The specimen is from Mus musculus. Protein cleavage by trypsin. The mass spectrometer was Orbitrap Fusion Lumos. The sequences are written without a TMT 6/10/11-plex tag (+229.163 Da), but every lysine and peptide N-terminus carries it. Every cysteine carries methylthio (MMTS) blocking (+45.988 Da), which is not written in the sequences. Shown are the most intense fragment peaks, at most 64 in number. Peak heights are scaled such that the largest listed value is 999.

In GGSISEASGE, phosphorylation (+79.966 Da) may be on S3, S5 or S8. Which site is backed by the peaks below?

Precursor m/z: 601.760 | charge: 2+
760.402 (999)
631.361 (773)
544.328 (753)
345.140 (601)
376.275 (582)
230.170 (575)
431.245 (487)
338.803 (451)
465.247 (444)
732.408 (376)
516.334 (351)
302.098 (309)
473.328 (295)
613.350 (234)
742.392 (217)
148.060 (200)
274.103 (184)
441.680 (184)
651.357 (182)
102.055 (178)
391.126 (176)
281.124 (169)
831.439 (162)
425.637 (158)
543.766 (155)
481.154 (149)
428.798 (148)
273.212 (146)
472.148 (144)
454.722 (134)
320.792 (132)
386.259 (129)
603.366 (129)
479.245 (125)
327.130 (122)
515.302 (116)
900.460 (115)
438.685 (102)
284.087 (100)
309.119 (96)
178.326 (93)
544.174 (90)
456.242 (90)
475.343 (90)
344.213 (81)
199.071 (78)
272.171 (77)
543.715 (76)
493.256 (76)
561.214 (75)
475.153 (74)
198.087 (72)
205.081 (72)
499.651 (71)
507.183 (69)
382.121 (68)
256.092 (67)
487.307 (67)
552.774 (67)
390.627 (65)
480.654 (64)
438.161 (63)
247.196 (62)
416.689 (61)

Ion evidence (b5 at 631.361, b6 at 760.402 and b7 at 831.439) fits S8, not S5. S8 fits b4 at 544.328, b5 at 631.361 and b6 at 760.402; the alternative, S3, fails to. GGSISEAS(+79.97)GE, with S8 as the site.

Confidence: 99%
Peak annotations: y1 148.06, y2 205.08, b2 344.21, b3 431.25, b4 544.33, b5 631.36, b6 760.40, b7 831.44, y3-H3PO4 274.10, y4-H3PO4 345.14, y6-H3PO4 561.21, b5-H2O 613.35, b6-H2O 742.39, b8-H3PO4 900.46, a4 516.33, a5 603.37, a6 732.41, prec-H3PO4++ 552.77, immonium E 102.06, tag ion 230.17